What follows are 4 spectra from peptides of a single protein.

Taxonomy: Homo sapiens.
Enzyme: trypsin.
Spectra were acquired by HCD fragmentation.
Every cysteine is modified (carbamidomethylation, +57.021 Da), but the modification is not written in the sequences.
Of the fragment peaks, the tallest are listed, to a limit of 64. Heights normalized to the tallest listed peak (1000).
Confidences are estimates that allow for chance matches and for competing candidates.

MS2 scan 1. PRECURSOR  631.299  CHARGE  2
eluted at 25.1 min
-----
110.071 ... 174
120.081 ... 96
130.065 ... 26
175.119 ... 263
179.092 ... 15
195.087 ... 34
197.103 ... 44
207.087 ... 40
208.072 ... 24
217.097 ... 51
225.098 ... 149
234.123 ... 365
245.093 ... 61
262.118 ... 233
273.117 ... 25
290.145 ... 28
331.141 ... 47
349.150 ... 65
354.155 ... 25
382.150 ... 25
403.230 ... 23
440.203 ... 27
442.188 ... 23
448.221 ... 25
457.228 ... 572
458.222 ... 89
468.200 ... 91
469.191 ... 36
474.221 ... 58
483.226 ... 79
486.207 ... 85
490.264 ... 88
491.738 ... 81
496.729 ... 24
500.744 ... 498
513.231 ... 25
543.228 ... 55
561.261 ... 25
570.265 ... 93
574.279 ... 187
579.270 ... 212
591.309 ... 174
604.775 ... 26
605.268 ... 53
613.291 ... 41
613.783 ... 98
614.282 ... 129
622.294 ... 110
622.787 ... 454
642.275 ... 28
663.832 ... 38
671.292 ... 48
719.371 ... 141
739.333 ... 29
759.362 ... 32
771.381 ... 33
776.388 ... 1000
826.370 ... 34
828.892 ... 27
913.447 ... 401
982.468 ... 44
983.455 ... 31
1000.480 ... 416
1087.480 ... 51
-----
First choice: NFSHGQTSLDR [99%]
Fragment annotation:
110.071,H immonium
120.081,F immonium
175.119,y1
195.087,int(HG)
197.103,int(SH-CO)
207.087,int(SH-H2O)
225.098,int(SH)
234.123,a2
245.093,b2-NH3
262.118,b2
273.117,y2-NH3
290.145,y2
331.141,b3-H2O
349.150,b3
403.230,y3
448.221,y8-H2O++
457.228,y8++
468.200,b4-H2O
486.207,b4
490.264,y4
491.738,y9-H2O++
500.744,y9++
543.228,b5
574.279,y10++
591.309,y5
622.294,precursor-H2O++
622.787,precursor-NH3++
671.292,b6
719.371,y6
759.362,y7-NH3
776.388,y7
913.447,y8
982.468,y9-H2O
983.455,y9-NH3
1000.480,y9
1087.480,b10

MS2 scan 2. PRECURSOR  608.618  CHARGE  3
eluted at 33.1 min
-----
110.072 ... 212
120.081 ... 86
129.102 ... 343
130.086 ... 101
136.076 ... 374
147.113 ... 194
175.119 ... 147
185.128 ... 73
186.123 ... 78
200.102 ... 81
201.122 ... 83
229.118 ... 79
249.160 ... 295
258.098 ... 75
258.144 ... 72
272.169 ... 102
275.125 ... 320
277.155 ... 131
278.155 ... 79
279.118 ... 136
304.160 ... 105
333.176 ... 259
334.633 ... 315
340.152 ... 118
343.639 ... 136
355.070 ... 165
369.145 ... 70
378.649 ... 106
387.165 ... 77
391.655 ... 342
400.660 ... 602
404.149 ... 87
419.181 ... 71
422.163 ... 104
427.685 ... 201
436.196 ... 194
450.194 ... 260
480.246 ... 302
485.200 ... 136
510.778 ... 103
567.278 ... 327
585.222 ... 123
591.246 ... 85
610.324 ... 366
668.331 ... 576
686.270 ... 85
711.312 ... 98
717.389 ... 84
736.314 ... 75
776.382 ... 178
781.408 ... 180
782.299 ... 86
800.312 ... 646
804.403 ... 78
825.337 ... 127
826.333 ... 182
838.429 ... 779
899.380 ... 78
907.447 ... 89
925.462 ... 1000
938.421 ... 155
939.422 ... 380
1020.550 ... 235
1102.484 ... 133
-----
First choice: HHM[Oxidation]YTNVSGLTSFGEK [99%]
Fragment annotation:
110.072,H immonium
120.081,F immonium
129.102,y1-H2O
130.086,y1-NH3
136.076,Y immonium
147.113,y1
258.144,y2-H2O
275.125,b2
333.176,y3
334.633,b5-H2O++
343.639,b5++
391.655,b6-H2O++
400.660,b6++
404.149,b3-H2O
422.163,b3
450.194,b7++
480.246,y4
485.200,b8-NH3++
567.278,y5
585.222,b4
668.331,y6
686.270,b5
736.314,b6-CH4SO
781.408,y7
782.299,b6-H2O
800.312,b6
838.429,y8
899.380,b7
907.447,y9-H2O
925.462,y9

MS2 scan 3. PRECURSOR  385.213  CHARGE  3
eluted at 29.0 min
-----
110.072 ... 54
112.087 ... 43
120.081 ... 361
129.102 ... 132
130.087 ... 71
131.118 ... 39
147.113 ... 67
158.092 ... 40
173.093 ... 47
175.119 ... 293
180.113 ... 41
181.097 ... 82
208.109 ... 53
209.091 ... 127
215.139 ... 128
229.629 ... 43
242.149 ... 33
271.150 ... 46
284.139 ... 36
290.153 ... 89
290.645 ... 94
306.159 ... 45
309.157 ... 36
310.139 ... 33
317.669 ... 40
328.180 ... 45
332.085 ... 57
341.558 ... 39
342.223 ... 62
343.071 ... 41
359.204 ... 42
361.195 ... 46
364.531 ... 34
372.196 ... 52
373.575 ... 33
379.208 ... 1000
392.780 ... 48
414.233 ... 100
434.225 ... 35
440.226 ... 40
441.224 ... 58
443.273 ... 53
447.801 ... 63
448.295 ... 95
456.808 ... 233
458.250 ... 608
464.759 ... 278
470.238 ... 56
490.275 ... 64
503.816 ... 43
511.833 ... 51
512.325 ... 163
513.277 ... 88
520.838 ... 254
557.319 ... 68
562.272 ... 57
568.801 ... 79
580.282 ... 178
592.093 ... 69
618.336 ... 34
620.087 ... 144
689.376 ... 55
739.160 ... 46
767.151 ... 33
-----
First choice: QPTNRVPWR [99%]
Fragment annotation:
112.087,R-NH3 immonium
158.092,y1-NH3
175.119,y1
208.109,b2-H2O
209.091,b2-NH3
229.629,y3++
271.150,int(NR)
284.139,int(PW)
290.153,b5-H2O++
290.645,b5-NH3++
309.157,b3-H2O
310.139,b3-NH3
361.195,y2
372.196,int(TNR)
379.208,precursor-H2O+++
414.233,y6++
441.224,y3-NH3
458.250,y3
464.759,y7++
557.319,y4
580.282,b5-NH3

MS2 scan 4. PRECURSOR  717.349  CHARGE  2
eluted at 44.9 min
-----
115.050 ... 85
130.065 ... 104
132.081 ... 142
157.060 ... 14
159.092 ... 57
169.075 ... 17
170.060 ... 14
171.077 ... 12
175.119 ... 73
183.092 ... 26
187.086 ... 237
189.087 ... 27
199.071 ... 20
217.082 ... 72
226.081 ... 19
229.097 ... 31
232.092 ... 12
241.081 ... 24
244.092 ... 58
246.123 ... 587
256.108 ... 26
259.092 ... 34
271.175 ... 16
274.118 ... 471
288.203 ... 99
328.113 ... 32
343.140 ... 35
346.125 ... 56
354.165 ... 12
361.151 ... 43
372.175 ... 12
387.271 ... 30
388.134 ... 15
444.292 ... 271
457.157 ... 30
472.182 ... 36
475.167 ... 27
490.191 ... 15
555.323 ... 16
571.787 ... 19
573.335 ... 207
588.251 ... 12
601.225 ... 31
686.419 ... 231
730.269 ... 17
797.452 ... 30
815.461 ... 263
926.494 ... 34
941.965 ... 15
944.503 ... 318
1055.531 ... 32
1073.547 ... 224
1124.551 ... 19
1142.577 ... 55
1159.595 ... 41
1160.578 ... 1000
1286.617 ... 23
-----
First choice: SWSEEELQ[Deamidated]GVLR [99%]
Fragment annotation:
159.092,W immonium
175.119,y1
189.087,int(SE-CO)
199.071,int(SE-H2O)
217.082,int(SE)
241.081,int(EE-H2O)
246.123,a2
256.108,b2-H2O
259.092,int(EE)
271.175,y2-NH3
274.118,b2
288.203,y2
328.113,int(SEE-H2O)
343.140,b3-H2O
346.125,int(SEE)
354.165,int(EEL-H2O)
361.151,b3
372.175,int(EEL)
387.271,y3
388.134,int(EEE)
444.292,y4
472.182,b4-H2O
475.167,int(SEEE)
490.191,b4
571.787,y10-H2O++
573.335,y5
601.225,b5-H2O
686.419,y6
730.269,b6-H2O
797.452,y7-H2O
815.461,y7
926.494,y8-H2O
944.503,y8
1055.531,y9-H2O
1073.547,y9
1142.577,y10-H2O
1160.578,y10

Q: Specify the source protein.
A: Dipeptidase 3 (DPEP3, Q9H4B8).

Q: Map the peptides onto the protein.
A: NFSHGQTSLDR (119-129), HHMYTNVSGLTSFGEK (238-253), SWSEEELQGVLR (387-398), QPTNRVPWR (454-462).

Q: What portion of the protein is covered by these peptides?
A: Residues covered: 48; residues in the protein: 488; coverage: 10%.